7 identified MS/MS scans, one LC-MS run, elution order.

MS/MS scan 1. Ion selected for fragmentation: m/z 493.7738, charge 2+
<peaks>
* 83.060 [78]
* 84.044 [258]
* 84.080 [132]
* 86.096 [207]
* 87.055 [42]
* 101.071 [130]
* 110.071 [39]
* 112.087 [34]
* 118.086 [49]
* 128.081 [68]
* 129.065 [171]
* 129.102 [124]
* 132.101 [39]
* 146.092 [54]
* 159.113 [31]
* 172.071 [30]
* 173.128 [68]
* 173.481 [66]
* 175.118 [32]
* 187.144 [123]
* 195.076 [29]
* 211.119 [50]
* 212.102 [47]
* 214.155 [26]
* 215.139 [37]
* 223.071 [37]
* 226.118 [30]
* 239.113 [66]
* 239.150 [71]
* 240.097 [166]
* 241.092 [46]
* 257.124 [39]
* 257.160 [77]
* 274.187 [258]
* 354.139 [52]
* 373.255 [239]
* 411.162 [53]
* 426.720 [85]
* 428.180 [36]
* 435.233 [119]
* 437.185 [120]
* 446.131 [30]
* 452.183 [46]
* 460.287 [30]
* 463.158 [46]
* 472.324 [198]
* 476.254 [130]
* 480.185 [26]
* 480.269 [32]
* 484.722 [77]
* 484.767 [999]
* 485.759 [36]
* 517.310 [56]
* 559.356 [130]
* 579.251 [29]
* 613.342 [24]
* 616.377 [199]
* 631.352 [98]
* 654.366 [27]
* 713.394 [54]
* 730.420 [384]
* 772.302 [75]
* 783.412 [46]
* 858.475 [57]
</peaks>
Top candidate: QQNGSVVRV (near certain, 99%)
From protein: Host cell factor 1 (HCFC1, P51610) | Order not fixed by the main ion series: none
Assigned peaks: 484.767 = parent-H2O^2+, 730.420 = y7, 274.187 = y2, 84.044 = Q-NH3 immonium, 373.255 = y3, 616.377 = y6, 472.324 = y4, 240.097 = b2-NH3, 101.071 = a1, 559.356 = y5, 435.233 = b8^2+, 426.720 = b8-NH3^2+, 257.160 = y2-NH3, 239.113 = b2-H2O, 858.475 = y8, 713.394 = y7-NH3, 411.162 = b4-NH3, 354.139 = b3-NH3, 118.086 = y1, 87.055 = N immonium, 257.124 = b2, 112.087 = R-NH3 immonium, 172.071 = int(NG)

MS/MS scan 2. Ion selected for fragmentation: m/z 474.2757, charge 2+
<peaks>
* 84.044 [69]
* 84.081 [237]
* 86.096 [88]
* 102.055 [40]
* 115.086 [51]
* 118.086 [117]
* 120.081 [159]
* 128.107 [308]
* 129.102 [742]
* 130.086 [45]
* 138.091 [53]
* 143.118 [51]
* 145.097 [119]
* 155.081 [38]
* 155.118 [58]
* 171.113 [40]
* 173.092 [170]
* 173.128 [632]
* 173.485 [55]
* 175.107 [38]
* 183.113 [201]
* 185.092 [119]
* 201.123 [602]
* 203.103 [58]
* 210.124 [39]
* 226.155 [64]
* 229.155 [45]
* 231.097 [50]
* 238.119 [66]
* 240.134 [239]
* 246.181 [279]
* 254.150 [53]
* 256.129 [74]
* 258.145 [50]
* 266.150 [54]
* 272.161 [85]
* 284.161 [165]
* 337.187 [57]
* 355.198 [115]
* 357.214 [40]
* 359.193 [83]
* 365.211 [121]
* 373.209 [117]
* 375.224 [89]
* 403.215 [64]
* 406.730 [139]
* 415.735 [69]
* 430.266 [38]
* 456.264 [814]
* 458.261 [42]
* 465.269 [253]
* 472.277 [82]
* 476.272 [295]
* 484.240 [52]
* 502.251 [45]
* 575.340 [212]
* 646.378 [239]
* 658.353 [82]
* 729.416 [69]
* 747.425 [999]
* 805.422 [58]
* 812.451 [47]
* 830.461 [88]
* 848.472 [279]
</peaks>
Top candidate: VTTAVTEKV (near certain, 99%)
From protein: Epidermal growth factor receptor substrate 15 (EPS15, P42566) | Order not fixed by the main ion series: none
Assigned peaks: 747.425 = y7, 173.128 = a2, 201.123 = b2, 476.272 = y4, 246.181 = y2, 848.472 = y8, 465.269 = parent-H2O^2+, 240.134 = int(EK-H2O), 646.378 = y6, 84.081 = K-NH3 immonium, 575.340 = y5, 183.113 = b2-H2O, 173.092 = int(TA), 284.161 = b3-H2O, 406.730 = b8-H2O^2+, 365.211 = y7-H2O^2+, 145.097 = int(TA-CO), 185.092 = int(TT-H2O), 118.086 = y1, 373.209 = b4, 355.198 = b4-H2O, 375.224 = y3, 830.461 = b8, 272.161 = int(TAV), 359.193 = int(TEK), 472.277 = b5, 84.044 = E-H2O immonium, 415.735 = b8^2+, 729.416 = y7-H2O, 203.103 = int(TT), 254.150 = int(TAV-H2O), 143.118 = int(AV-CO), 231.097 = int(TE), 258.145 = int(EK), 812.451 = b8-H2O, 229.155 = y2-NH3, 458.261 = y4-H2O, 102.055 = E immonium, 171.113 = int(AV), 357.214 = y3-H2O, 155.081 = int(TA-H2O), 175.107 = int(TT-CO)

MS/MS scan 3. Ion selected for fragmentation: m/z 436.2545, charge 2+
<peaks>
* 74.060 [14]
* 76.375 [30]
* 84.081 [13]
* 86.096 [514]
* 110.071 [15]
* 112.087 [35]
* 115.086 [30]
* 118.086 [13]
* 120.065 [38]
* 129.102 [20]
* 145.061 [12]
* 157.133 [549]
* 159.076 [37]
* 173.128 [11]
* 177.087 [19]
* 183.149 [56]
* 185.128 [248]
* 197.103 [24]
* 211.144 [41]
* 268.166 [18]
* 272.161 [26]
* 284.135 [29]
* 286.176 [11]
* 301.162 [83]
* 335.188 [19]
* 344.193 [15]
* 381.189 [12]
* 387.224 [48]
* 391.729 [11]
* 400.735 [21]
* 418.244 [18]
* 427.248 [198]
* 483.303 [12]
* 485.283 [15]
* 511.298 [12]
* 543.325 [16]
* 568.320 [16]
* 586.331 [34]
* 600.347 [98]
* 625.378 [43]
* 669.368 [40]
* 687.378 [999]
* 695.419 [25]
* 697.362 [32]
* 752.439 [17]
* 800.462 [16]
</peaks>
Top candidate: ALSGRPLGT (near certain, 99%)
From protein: NADH dehydrogenase [ubiquinone] 1 beta subcomplex subunit 5, mitochondrial (NDUFB5, O43674) | Order not fixed by the main ion series: P6-L7
Assigned peaks: 687.378 = y7, 157.133 = a2, 86.096 = L/I immonium, 185.128 = b2, 427.248 = parent-H2O^2+, 600.347 = y6, 301.162 = int(SGR), 183.149 = int(PL-CO), 387.224 = y4, 211.144 = int(PL), 669.368 = y7-H2O, 120.065 = y1, 159.076 = y2-H2O, 112.087 = R-NH3 immonium, 272.161 = b3, 695.419 = b7, 400.735 = y8^2+, 177.087 = y2, 335.188 = y7-H2O^2+, 268.166 = int(PLG), 752.439 = b8, 800.462 = y8, 543.325 = y5, 344.193 = y7^2+, 485.283 = b5, 74.060 = T immonium, 145.061 = int(SG), 391.729 = y8-H2O^2+

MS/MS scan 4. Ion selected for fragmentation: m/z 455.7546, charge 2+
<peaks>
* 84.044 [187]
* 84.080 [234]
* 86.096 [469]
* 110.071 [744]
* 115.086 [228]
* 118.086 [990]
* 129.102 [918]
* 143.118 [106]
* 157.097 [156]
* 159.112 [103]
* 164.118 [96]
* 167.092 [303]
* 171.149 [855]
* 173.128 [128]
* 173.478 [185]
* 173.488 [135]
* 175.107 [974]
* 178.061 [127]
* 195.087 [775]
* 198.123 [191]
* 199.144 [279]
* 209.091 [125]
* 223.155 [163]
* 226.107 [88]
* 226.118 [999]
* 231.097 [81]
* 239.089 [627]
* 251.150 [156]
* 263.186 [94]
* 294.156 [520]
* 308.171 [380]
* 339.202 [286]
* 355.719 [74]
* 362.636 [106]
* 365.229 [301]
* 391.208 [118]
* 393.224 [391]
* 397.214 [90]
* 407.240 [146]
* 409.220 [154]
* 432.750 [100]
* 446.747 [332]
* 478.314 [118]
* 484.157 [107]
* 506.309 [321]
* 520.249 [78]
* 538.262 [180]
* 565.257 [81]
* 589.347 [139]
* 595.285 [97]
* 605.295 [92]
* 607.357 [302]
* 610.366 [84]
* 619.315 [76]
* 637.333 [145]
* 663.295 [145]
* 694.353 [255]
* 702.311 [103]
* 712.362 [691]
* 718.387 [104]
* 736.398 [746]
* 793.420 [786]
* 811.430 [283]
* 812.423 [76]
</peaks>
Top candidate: VVGHITEGV (near certain, 99%)
From protein: Conserved oligomeric Golgi complex subunit 6 (COG6, Q9Y2V7) | Order not fixed by the main ion series: G3-H4
Assigned peaks: 118.086 = y1, 175.107 = y2, 171.149 = a2, 793.420 = b8, 195.087 = int(GH), 736.398 = b7, 110.071 = H immonium, 712.362 = y7, 294.156 = int(VGH), 86.096 = L/I immonium, 393.224 = b4, 308.171 = int(GHI), 446.747 = parent-H2O^2+, 506.309 = b5, 167.092 = int(GH-CO), 607.357 = b6, 365.229 = a4, 811.430 = y8, 199.144 = b2, 694.353 = y7-H2O, 84.044 = E-H2O immonium, 223.155 = int(HI-CO), 157.097 = y2-H2O, 251.150 = int(HI), 409.220 = int(GHIT), 407.240 = int(VGHI), 637.333 = y6-H2O, 589.347 = b6-H2O, 478.314 = a5, 718.387 = b7-H2O, 397.214 = b8^2+, 231.097 = int(TE)

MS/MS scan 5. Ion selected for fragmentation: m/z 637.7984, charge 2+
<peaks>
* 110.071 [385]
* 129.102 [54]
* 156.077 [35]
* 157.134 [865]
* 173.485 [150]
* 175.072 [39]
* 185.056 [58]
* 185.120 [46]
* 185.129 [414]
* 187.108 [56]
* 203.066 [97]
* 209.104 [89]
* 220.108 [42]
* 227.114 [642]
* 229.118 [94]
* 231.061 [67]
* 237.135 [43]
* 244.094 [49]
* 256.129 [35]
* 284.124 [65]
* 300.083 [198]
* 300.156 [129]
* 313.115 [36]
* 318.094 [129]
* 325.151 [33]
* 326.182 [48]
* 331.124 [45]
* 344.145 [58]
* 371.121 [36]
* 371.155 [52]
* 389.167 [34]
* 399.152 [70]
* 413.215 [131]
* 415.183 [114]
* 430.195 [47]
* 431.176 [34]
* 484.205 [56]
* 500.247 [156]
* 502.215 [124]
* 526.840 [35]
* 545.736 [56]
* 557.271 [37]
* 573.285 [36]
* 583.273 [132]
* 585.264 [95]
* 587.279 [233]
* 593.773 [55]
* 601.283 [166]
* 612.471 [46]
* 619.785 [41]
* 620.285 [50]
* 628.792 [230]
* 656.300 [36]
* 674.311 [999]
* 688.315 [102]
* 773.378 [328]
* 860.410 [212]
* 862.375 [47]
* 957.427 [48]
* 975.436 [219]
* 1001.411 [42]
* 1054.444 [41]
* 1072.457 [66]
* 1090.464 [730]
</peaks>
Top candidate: ALDDSVSSSSVHA (near certain, 99%)
Order not fixed by the main ion series: A1-L2, H12-A13
Assigned peaks: 674.311 = y7, 157.134 = a2, 1090.464 = y11, 227.114 = y2, 185.129 = b2, 110.071 = H immonium, 773.378 = y8, 587.279 = y6, 628.792 = parent-H2O^2+, 975.436 = y10, 860.410 = y9, 300.083 = int(DDS-H2O), 601.283 = b6, 500.247 = y5, 583.273 = b6-H2O, 413.215 = y4, 300.156 = b3, 318.094 = int(DDS), 502.215 = b5, 415.183 = b4, 688.315 = b7, 203.066 = int(DS), 229.118 = int(LD), 209.104 = y2-H2O, 231.061 = int(DD), 1072.457 = y11-H2O, 185.056 = int(DS-H2O), 344.145 = int(LDD), 187.108 = int(SV), 484.205 = b5-H2O, 545.736 = y11^2+, 326.182 = y3, 957.427 = y10-H2O, 862.375 = b9, 237.135 = int(VH), 175.072 = int(SS), 656.300 = y7-H2O, 573.285 = a6, 431.176 = int(LDDS), 389.167 = int(DSVS)

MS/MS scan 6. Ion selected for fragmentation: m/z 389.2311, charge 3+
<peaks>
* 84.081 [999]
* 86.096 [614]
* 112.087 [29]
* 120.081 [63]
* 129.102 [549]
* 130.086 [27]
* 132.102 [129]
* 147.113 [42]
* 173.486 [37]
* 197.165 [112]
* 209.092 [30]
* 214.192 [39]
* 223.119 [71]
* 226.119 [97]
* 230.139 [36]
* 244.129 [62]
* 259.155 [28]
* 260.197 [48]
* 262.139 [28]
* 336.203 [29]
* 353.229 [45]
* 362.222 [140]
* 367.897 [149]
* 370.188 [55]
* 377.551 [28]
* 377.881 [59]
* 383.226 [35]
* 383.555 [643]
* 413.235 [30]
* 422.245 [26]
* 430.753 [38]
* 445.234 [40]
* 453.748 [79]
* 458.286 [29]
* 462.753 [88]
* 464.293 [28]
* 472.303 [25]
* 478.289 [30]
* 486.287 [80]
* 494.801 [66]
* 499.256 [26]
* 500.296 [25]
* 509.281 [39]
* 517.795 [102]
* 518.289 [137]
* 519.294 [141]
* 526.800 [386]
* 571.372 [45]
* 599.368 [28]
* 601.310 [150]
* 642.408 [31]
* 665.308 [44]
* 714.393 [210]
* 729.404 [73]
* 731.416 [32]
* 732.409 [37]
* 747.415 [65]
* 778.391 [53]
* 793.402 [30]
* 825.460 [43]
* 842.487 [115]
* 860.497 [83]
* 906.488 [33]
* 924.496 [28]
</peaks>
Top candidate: KIM[Oxidation]RFVDKI (near certain, 99%)
From protein: Testis-expressed protein 2 (TEX2, Q8IWB9) | Order not fixed by the main ion series: M3-D7
Assigned peaks: 84.081 = K-NH3 immonium, 383.555 = parent-NH3^3+, 86.096 = L/I immonium, 367.897 = parent-CH4SO^3+, 519.294 = y8^2+, 132.102 = y1, 842.487 = b7-CH4SO, 517.795 = b8^2+, 462.753 = y7^2+, 860.497 = y7-CH4SO, 453.748 = b7^2+, 120.081 = F immonium, 260.197 = y2, 445.234 = b7-NH3^2+, 509.281 = b8-NH3^2+, 214.192 = a2, 430.753 = y7-CH4SO^2+, 383.226 = parent-H2O^3+, 906.488 = b7, 112.087 = R-NH3 immonium, 924.496 = y7

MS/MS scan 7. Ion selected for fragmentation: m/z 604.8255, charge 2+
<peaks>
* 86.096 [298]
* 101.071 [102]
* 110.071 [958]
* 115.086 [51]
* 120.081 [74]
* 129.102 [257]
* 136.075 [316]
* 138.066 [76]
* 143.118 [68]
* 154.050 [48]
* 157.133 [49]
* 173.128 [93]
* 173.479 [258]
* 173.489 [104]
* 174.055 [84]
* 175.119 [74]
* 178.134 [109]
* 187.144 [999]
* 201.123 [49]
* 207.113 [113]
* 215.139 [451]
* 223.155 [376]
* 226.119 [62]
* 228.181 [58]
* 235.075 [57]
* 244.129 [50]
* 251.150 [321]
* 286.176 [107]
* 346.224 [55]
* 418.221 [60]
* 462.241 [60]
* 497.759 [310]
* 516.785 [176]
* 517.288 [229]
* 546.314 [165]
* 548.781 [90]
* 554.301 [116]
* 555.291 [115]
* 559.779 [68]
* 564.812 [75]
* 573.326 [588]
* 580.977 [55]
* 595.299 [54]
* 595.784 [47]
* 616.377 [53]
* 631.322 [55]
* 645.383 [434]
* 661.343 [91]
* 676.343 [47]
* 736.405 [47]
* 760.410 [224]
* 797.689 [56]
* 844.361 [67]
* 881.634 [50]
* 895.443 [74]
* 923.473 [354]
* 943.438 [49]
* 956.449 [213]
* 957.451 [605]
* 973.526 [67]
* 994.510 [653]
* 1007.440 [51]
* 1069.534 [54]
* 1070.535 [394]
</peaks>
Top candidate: TLAYDKGWRV (near certain, 99%)
From protein: Pre-mRNA-processing-splicing factor 8 (PRPF8, Q6P2Q9) | Order not fixed by the main ion series: G7-V10
Assigned peaks: 187.144 = a2, 994.510 = y8, 215.139 = b2, 645.383 = y5, 923.473 = y7, 136.075 = Y immonium, 497.759 = y8^2+, 86.096 = L/I immonium, 517.288 = y4, 760.410 = y6, 554.301 = y9^2+, 286.176 = b3, 462.241 = y7^2+

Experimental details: Sampled organism(s): Homo sapiens. Experimental condition: run type: fraction series; strain: SK-N-MC expressing HLA-A*02:01; material: cells; health: Ewing sarcoma; treatment: interferon gamma; dose: 100 IU/mL; time: 24 h; extract: HLA class I peptides (bb7.2 immunoprecipitation); fraction: 1. Take into account that no protease digestion was applied to these peptides. Instrument used: Orbitrap Fusion. Fragmentation used: HCD.